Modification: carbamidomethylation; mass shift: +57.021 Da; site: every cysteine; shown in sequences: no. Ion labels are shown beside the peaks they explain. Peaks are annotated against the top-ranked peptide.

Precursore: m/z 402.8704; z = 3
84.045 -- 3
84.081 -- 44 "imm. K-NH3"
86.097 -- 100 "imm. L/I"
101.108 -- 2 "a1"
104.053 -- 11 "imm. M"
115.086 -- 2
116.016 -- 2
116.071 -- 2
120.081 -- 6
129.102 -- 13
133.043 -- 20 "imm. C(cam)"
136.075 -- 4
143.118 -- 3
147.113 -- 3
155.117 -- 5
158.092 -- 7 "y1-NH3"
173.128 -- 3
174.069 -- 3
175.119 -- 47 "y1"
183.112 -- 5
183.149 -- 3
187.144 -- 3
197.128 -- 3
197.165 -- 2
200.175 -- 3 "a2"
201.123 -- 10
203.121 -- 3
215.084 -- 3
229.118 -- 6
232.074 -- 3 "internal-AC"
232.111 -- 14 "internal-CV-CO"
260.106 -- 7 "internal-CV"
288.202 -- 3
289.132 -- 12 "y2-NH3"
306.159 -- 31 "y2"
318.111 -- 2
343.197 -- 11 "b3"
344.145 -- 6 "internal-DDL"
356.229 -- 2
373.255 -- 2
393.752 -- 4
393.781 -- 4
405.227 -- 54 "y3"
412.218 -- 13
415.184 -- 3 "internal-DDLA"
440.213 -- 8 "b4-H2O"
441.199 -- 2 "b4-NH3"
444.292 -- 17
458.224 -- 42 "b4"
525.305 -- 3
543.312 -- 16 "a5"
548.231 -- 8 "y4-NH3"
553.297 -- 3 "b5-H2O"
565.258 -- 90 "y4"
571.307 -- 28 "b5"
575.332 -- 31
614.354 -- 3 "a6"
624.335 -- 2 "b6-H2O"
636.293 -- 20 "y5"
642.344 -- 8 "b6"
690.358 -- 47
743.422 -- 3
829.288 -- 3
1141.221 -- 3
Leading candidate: KVDDLACVMR
Chance of being right: 0.99
Next best: -
Formula: C49H87N15O16S2
Theoretical neutral mass: 1205.5897 Da
Cleavages seen: 7 of 9
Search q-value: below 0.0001
Observed mass: 1205.589 Da
Residues whose order the peaks leave open: K1-D3
Further peaks fit a co-eluting peptide: IDMAVVR (2+), giving b2 (229.12), y3 (373.26), y4 (444.29), y5 (575.33), y6 (690.36)

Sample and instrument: Organism(s): Schistosoma mansoni. The sample: material: esophageal fragment of adult worm; time: adult, 45 days after mouse infection. The digest was prepared with trypsin. MS used: Q Exactive HF.